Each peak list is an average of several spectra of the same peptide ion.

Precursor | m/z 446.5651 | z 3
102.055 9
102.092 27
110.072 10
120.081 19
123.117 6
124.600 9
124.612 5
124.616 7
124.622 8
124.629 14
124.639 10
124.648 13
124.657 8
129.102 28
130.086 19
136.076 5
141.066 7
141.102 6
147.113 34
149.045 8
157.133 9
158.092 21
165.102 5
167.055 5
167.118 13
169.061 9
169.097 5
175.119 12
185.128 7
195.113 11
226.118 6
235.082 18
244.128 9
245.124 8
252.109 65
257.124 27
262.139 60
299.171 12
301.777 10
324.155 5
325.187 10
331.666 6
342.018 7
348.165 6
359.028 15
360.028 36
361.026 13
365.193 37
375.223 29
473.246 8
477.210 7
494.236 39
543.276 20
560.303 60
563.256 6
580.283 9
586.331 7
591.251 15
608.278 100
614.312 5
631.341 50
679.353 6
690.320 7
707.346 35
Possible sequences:
1) NHLENVANALDK (99%)
Matched intensity: 66%
Bond coverage: 9 of 11
Source protein: Probable diguanylate cyclase DgcQ (dgcQ, P76330)
Location: 58-69
Fragment annotation: 147.113 = y_1, 262.139 = y_2, 375.223 = y_3, 560.303 = y_5, 631.341 = y_6, 252.109 = b_2, 365.193 = b_3, 494.236 = b_4, 608.278 = b_5, 707.346 = b_6, 129.102 = y_1-H2O, 130.086 = y_1-NH3, 244.128 = y_2-H2O, 543.276 = y_5-NH3, 614.312 = y_6-NH3, 235.082 = b_2-NH3, 348.165 = b_3-NH3, 477.210 = b_4-NH3, 591.251 = b_5-NH3, 690.320 = b_6-NH3, 580.283 = a_5, 679.353 = a_6, 157.133 = int(AL-CO), 185.128 = int(AL), 257.124 = int(ANA), 299.171 = int(NAL), 102.055 = immonium E, 110.072 = immonium H

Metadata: Sample from Escherichia coli. Fragmentation mode: HCD.